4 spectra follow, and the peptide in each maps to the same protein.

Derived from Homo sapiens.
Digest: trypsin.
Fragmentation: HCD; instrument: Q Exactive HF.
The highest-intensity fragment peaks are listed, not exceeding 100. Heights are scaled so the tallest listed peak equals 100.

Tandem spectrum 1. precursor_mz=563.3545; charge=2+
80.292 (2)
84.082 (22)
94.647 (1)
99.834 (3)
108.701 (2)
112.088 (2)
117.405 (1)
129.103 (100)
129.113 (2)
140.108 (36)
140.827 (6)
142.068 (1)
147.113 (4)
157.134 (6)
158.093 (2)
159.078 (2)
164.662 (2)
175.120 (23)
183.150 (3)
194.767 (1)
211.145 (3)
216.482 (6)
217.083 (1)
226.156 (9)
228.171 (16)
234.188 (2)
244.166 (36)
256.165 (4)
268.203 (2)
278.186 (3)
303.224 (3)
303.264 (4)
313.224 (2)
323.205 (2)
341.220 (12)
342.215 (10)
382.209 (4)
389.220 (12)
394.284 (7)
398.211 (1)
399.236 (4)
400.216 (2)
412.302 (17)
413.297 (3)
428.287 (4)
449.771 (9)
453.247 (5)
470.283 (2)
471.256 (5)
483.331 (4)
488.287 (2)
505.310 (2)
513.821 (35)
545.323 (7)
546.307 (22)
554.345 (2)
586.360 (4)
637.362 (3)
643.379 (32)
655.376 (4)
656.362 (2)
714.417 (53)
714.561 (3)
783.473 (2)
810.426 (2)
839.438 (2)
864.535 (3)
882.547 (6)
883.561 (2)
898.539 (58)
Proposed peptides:
  VKK[Propionyl]AGGTK[Propionyl]PK (fairly high)
Assigned peaks: 84.082 is imm(K-NH3) | 129.103 is y1-H2O | 147.113 is y1 | 159.078 is int GT | 211.145 is b2-NH3 | 226.156 is y2-H2O | 228.171 is b2 | 244.166 is y2 | 256.165 is int K[Propionyl]A | 313.224 is int KK[Propionyl] | 394.284 is b3-H2O | 428.287 is y3 | 449.771 is y8²⁺ | 483.331 is b4 | 505.310 is y9-NH3²⁺ | 513.821 is y9²⁺ | 554.345 is precursor-H2O²⁺ | 586.360 is y5 | 643.379 is y6 | 714.417 is y7 | 864.535 is b8-H2O | 882.547 is b8 | 898.539 is y8

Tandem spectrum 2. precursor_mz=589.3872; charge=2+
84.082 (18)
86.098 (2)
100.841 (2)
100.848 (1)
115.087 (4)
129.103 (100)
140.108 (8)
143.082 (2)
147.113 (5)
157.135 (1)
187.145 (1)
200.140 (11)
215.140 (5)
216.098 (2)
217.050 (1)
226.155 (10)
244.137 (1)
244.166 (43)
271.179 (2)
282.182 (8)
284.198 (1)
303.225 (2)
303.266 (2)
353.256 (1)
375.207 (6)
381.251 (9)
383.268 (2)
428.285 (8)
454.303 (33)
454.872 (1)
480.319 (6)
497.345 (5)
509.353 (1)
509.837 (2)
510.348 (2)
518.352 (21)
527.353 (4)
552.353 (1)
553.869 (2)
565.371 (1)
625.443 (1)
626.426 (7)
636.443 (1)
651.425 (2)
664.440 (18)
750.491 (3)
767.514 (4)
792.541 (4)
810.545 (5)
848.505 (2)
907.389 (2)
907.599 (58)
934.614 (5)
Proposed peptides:
  AAKPK[Propionyl]VVK[Propionyl]PK (fairly high)
Assigned peaks: 84.082 is imm(K-NH3) | 115.087 is a2 | 129.103 is y1-H2O | 143.082 is b2 | 147.113 is y1 | 200.140 is int AK | 226.155 is y2-H2O | 244.166 is y2 | 271.179 is b3 | 282.182 is int PK[Propionyl] | 284.198 is int K[Propionyl]V | 381.251 is int PK[Propionyl]V | 383.268 is int K[Propionyl]VV | 428.285 is y3 | 454.303 is y7²⁺ | 480.319 is int PK[Propionyl]VV | 509.837 is y8-NH3²⁺ | 518.352 is y8²⁺ | 527.353 is y4 | 552.353 is b5 | 553.869 is y9²⁺ | 626.426 is y5 | 651.425 is b6 | 664.440 is int PK[Propionyl]VVK[Propionyl] | 750.491 is b7 | 810.545 is y6 | 907.599 is y7 | 934.614 is b8

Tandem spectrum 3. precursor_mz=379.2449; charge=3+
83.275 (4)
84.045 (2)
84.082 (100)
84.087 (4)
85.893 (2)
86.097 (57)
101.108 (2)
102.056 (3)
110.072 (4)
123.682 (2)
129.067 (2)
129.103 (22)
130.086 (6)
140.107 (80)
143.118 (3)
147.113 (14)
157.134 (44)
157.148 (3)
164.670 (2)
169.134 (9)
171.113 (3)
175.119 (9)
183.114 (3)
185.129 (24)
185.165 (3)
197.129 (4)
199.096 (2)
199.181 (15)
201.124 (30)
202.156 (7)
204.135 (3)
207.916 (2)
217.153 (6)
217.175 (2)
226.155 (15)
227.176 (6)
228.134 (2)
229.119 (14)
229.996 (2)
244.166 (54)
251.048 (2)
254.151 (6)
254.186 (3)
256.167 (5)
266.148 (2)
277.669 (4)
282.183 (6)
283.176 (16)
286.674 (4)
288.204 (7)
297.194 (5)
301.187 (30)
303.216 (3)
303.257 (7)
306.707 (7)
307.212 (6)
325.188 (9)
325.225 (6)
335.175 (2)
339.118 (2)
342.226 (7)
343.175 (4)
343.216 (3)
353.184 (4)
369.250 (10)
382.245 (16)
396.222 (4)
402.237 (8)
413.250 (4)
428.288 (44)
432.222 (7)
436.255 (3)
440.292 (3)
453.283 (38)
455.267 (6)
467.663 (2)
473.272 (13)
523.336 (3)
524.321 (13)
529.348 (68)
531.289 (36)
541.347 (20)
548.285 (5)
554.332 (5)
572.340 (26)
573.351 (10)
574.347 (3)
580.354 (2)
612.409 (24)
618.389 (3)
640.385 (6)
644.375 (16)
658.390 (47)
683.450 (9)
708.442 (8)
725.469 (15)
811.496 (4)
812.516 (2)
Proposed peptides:
  KPVGAAK[Propionyl]K[Propionyl]PK (fairly high)
Assigned peaks: 84.082 is imm(K-NH3) | 101.108 is a1 | 129.103 is y1-H2O | 130.086 is y1-NH3 | 147.113 is y1 | 183.114 is b4-NH3²⁺ | 226.155 is b2 | 228.134 is int VGA | 244.166 is y2 | 254.151 is b6-NH3²⁺ | 306.707 is y4²⁺ | 307.212 is b3-H2O | 325.188 is int PVGA | 325.225 is b3 | 342.226 is y5²⁺ | 382.245 is b4 | 396.222 is int PVGAA | 428.288 is y3 | 436.255 is b5-NH3 | 453.283 is b5 | 524.321 is b6 | 612.409 is y4 | 683.450 is y5 | 708.442 is b7 | 811.496 is y7

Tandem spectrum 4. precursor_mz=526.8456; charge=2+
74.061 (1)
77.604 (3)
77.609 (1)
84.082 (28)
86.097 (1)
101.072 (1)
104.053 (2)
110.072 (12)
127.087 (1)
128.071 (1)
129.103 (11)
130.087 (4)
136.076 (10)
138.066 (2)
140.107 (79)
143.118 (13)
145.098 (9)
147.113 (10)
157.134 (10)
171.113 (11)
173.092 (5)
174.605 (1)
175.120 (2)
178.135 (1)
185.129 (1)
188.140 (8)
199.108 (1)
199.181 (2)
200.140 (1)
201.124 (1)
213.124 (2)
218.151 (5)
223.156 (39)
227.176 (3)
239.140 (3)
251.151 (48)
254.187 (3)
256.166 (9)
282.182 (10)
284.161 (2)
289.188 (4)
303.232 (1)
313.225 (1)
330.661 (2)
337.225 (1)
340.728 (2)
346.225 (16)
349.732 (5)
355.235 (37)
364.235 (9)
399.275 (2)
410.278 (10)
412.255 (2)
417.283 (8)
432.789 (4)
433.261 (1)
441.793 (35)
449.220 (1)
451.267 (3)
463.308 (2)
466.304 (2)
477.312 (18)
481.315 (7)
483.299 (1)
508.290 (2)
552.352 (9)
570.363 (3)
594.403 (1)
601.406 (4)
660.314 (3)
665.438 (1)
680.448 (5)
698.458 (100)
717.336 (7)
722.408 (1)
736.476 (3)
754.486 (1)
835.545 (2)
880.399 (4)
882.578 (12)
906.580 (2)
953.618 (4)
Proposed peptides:
  VAK[Propionyl]PK[Propionyl]KAAK (fairly high)
Assigned peaks: 84.082 is imm(K-NH3) | 129.103 is y1-H2O | 130.087 is y1-NH3 | 143.118 is a2 | 147.113 is y1 | 171.113 is b2 | 200.140 is y2-H2O | 201.124 is y2-NH3 | 218.151 is y2 | 289.188 is y3 | 337.225 is b3-H2O | 349.732 is y6²⁺ | 355.235 is b3 | 399.275 is y4-H2O | 410.278 is int PK[Propionyl]K | 417.283 is y4 | 441.793 is y7²⁺ | 466.304 is int K[Propionyl]PK[Propionyl] | 477.312 is y8²⁺ | 481.315 is int PK[Propionyl]KA | 552.352 is int PK[Propionyl]KAA | 594.403 is int K[Propionyl]PK[Propionyl]K | 601.406 is y5 | 698.458 is y6 | 835.545 is b7 | 882.578 is y7 | 906.580 is b8 | 953.618 is y8

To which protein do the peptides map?
Histone H1.2 (H1-2, P16403).

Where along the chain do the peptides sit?
VKKAGGTKPK (120-129), KPVGAAKKPK (130-139), VAKPKKAAK (179-187), AAKPKVVKPK (197-206).

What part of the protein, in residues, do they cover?
Coverage by residue: 39 of 213 (18%).